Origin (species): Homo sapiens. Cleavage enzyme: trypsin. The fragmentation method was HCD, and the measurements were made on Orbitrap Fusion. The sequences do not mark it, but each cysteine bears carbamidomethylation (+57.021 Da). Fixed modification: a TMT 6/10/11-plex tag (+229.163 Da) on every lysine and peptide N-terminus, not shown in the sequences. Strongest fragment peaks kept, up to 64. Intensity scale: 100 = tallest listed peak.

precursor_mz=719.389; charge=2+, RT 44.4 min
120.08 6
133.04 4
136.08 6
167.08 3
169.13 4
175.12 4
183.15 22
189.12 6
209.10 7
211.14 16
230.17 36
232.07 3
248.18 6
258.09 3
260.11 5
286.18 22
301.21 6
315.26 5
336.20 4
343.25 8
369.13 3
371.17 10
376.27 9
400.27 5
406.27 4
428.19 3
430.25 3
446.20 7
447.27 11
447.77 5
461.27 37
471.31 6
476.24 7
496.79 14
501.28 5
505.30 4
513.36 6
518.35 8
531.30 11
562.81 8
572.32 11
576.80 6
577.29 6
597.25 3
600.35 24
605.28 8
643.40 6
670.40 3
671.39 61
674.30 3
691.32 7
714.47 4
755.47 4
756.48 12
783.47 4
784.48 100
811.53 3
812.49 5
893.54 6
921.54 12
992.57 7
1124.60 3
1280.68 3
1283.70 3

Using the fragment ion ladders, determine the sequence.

At charge 2+, a precursor m/z of 719.389 gives a neutral mass of 1436.763 Da.

y fragments, read from the C-terminus, starting with one water and one proton (19.018):
y2 189.12: +170.10 = a mass that would fit A + V, or G + L/I
y3 286.18: +97.06 = P
y4 446.20: +160.02 = C(+57.02)
Spacing between the final y ion and MH+: 991.57 = a gap that this step does not resolve

b ions in order from the N-terminus, measured from a proton (1.007):
b1 343.25: +342.24 = L/I with the terminal +229.16
b2 471.31: +128.06 = Q
b3 600.35: +129.04 = E
b4 671.39: +71.04 = A
b5 784.48: +113.09 = L/I
b6 921.54: +137.06 = H
b7 992.57: +71.03 = A

Combined: LQEALHACP[170.10 Da]. These steps give only the mass of each gap. L stands for leucine or isoleucine, which have the same mass.

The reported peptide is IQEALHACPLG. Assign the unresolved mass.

170.10 = LG (calculated 170.106)
Calculated mass 1436.765 Da; observed 1436.763 Da.

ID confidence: 99%
Ions assigned: 189.12 is y2, 286.18 is y3, 446.20 is y4, 343.25 is b1, 471.31 is b2, 600.35 is b3, 671.39 is b4, 784.48 is b5, 921.54 is b6, 461.27 is b6++, 992.57 is b7, 496.79 is b7++, 576.80 is b8++, 428.19 is y4-H2O, 315.26 is a1, 643.40 is a4, 756.48 is a5, 893.54 is a6, 183.15 is PL-CO internal, 209.10 is HA internal, 211.14 is PL internal, 232.07 is AC internal, 258.09 is CP internal, 369.13 is HAC internal, 371.17 is CPL internal, 133.04 is Imm-C(cam), 230.17 is intact tag